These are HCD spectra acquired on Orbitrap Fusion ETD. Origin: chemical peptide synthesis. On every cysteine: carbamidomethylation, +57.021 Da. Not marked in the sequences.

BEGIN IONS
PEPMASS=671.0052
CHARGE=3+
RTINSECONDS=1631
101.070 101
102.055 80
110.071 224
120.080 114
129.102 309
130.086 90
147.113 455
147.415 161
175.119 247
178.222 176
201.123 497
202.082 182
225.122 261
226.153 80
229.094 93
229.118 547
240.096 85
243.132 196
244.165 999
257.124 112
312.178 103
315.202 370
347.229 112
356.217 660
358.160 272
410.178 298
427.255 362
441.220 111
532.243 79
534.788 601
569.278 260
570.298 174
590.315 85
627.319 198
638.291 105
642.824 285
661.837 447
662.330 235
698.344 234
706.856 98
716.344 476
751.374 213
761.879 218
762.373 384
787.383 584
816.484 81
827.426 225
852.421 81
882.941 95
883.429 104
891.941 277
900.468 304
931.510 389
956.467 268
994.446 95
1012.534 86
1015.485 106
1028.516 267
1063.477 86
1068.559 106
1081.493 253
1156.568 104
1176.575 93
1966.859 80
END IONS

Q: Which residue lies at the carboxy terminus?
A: It is arginine (R).

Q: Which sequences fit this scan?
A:
  VEELQQQQQLAFQEHR (0.99)

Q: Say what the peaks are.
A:
787.383	y6
229.118	b2
201.123	a2
716.344	y5
762.373	y12-NH3^2
900.468	y7
642.824	y10^2
891.941	y14^2
358.160	b3
956.467	y15^2
1028.516	y8
225.122	internal-EL-H2O
569.278	y4
175.119	y1
827.426	y13^2
110.071	imm(H)
761.879	y12-H2O^2
243.132	internal-EL
120.080	imm(F)
257.124	internal-QQ
441.220	y3
883.429	y14-H2O^2 iso1
312.178	y2
101.070	imm(Q)
706.856	y11^2
882.941	y14-H2O^2
102.055	imm(E)

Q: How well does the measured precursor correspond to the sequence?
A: Theoretical m/z 671.0046; mass error +0.9 ppm.

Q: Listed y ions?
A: y1, y2, y3, y4, y5, y6, y7, y8, y10, y11, y13, y14 and y15.